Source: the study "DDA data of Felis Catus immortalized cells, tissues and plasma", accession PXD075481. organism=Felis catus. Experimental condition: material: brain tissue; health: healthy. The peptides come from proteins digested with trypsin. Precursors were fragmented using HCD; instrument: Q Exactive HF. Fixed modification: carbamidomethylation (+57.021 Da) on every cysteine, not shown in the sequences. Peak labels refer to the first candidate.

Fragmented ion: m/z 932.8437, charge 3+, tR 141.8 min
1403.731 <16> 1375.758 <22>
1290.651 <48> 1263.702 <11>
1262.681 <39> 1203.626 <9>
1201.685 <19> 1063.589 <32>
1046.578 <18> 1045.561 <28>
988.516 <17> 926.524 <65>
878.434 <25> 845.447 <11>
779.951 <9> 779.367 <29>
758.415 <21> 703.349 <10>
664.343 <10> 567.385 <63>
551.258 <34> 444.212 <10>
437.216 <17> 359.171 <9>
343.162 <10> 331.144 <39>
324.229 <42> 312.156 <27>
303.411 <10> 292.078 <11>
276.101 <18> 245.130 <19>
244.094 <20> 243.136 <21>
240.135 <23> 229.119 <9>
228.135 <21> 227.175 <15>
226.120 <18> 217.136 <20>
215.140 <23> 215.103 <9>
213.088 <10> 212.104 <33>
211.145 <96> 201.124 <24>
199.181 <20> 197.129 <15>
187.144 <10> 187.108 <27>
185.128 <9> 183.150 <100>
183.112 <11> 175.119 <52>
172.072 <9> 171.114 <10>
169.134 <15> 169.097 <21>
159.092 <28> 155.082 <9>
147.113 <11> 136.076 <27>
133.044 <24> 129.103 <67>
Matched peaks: y1 +R 175.12, y8 926.52, y9 +H 1063.59, y11 +AQ 1262.68, y12 +I 1375.76, b2 +DV 215.10, b3 +P 312.16, a2 187.11, internal ADG 244.09, internal PII 324.23, Y immonium 136.08, W immonium 159.09
Plausible peptides:
#1 DVPIIIDADGLWLIAQHPALIHGYR	0.90
PTMs: none | Organism: Felis catus | Order not fixed by the main ion series: D1-V2, I4-L13, A15-Q16, P18-Y24